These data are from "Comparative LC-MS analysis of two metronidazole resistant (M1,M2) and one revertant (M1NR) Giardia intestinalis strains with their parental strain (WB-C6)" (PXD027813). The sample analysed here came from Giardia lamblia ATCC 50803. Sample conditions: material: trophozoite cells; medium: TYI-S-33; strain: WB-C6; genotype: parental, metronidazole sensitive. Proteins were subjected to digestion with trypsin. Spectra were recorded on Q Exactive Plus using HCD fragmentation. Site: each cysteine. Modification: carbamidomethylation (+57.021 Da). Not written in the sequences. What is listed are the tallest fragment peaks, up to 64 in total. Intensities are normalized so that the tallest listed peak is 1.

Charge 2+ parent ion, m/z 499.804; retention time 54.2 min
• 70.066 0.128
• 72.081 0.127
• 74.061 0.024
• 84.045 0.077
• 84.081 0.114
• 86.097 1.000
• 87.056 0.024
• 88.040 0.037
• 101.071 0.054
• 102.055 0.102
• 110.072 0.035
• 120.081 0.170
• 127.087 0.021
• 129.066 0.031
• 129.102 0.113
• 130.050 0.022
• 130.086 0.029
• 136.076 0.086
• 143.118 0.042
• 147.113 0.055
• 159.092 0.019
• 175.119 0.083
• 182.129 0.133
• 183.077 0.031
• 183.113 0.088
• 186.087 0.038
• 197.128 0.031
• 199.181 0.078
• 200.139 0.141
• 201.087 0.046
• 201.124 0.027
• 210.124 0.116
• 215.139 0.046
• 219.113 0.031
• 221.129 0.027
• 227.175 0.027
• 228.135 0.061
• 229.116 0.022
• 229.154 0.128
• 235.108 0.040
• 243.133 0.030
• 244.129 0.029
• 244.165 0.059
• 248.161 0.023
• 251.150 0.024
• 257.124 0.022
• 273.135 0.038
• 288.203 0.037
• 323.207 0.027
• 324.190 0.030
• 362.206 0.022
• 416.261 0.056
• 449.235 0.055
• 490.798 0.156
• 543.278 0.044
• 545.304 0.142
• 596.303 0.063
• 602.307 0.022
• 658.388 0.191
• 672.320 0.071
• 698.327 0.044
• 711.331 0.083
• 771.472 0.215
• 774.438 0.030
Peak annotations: [(86.10, "immonium L/I"), (771.47, "y6+"), (658.39, "y5+"), (490.80, "parent-H2O++"), (545.30, "y4+"), (200.14, "a2+"), (72.08, "immonium V"), (210.12, "b2-H2O+"), (102.06, "immonium E"), (175.12, "y1+"), (199.18, "IL-CO internal"), (84.05, "immonium E-H2O"), (228.14, "b2+"), (416.26, "y3+"), (101.07, "a1+"), (215.14, "LE-CO internal"), (288.20, "y2+"), (324.19, "b3-NH3+"), (243.13, "LE internal"), (227.18, "IL internal"), (323.21, "b3-H2O+")]
Peptide call: QVILEQLR - 0.99
Monoisotopic mass: 997.5920 Da
Matched intensity: 56%
Bonds covered: 6 of 7
Protein: Ankyrin repeat protein 1 (GL50803_00137684, A8BEL1)
Protein positions: 684-691
Taxon: Giardia intestinalis
Precursor neutral mass: 997.593 Da